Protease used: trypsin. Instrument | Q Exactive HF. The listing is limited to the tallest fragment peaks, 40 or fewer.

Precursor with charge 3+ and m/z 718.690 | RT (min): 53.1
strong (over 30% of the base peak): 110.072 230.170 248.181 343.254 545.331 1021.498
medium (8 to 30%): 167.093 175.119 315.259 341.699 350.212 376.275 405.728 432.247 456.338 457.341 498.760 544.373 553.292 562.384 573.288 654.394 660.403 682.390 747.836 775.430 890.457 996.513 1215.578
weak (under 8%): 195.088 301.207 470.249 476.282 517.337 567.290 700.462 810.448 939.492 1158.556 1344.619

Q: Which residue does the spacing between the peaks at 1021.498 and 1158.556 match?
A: Measured gap 137.058 versus residue mass 137.059: a match to histidine (H).

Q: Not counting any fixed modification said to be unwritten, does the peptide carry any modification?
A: Yes, as follows: a TMT 6/10/11-plex tag on the N-terminus.

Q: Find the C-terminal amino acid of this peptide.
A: Arginine [R].

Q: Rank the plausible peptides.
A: (tmt)-AMLHQEGHMDDALSLTR
Estimated confidence: 0.99
Runners-up: -

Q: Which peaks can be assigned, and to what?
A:
ion	m/z
Imm-H	110.072
internal GH-CO	167.093
y1	175.119
internal GH	195.088
cleaved tag	230.170
b1	301.207
b4++	341.699
b5++	405.728
b2	432.247
b6++	470.249
y4	476.282
b7++	498.760
a3	517.337
b3	545.331
b8++	567.290
a4	654.394
y6	660.403
b4	682.390
b11++	747.836
y7	775.430
b5	810.448
y8	890.457
b6	939.492
b7	996.513
y9	1021.498
y10	1158.556
y11	1215.578
y12	1344.619

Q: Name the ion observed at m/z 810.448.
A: The peak at m/z 810.448 is b5: the first 5 residues (AMLHQ), charge 1+.

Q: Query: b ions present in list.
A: b1, b2, b3, b4, b5, b6, b7, b8 and b11.

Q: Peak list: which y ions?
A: y1, y4, y6, y7, y8, y9, y10, y11 and y12.

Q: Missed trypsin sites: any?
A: There are none.